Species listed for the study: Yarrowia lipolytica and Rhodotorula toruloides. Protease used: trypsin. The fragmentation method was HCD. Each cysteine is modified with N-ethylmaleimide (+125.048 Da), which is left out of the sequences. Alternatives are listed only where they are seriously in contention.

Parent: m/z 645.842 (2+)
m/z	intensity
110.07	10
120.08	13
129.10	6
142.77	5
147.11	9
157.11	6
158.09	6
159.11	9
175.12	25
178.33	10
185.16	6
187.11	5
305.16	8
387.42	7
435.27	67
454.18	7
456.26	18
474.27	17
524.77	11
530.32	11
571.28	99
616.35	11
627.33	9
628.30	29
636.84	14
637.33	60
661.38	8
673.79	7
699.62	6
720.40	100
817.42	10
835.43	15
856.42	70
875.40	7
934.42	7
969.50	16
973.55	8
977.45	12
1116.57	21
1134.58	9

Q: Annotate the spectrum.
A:
120.08 → imm F
157.11 → y1-18
158.09 → y1-17
175.12 → y1
305.16 → y2-17
435.27 → y3
456.26 → b4
571.28 → b5
628.30 → b6
636.84 → precursor-18^2+
637.33 → precursor-17^2+
720.40 → y6
817.42 → y7-18
835.43 → y7
856.42 → b8
969.50 → b9
1116.57 → b10
1134.58 → y10

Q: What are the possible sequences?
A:
- RAVEN(deam)GLDIFR: very strong

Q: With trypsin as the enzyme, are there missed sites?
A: The sequence shows 1: after R1.

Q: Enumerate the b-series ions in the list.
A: b4, b5, b6, b8, b9 and b10.

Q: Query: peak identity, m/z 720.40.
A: What appears at m/z 720.40 is y6, namely the last 6 residues (GLDIFR), charge 1+.